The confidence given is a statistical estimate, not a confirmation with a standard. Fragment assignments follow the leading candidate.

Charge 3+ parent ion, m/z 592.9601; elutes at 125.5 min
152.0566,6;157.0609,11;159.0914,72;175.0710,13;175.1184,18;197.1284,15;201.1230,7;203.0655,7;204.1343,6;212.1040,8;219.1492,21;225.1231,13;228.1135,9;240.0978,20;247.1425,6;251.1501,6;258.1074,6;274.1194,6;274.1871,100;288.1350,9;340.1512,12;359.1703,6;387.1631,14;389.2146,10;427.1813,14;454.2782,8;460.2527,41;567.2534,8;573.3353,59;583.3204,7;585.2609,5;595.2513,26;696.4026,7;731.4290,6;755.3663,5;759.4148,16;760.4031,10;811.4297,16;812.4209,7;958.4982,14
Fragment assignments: {"immonium W": 159.0914, "y2": 204.1343, "b2-H2O": 240.0978, "b2": 258.1074, "b3-H2O": 387.1631, "y4": 454.2782, "y5": 583.3204, "y6": 696.4026, "y7": 811.4297, "y8": 958.4982}
Hits:
  EQFVEWFDLEHLGK, 0.99
Modified residues: none | Elemental formula: C84H117N19O24 | Explained intensity: 26% | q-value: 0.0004 | Organism: Cupriavidus metallidurans | Order not fixed by the main ion series: E1-Q2, F3-W6, H11-L12, G13-K14

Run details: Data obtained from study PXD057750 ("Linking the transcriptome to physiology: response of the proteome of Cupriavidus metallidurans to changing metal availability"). The sample material stems from Cupriavidus metallidurans CH34. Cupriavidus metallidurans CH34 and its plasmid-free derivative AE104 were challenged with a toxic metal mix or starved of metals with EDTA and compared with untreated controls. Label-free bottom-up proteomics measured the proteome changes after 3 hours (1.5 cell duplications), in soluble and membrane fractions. Recorded for this sample: medium: Tris-buffered mineral salt medium with sodium gluconate. Protein digestion was performed with trypsin. Spectra from Orbitrap Exploris 480, fragmentation method HCD.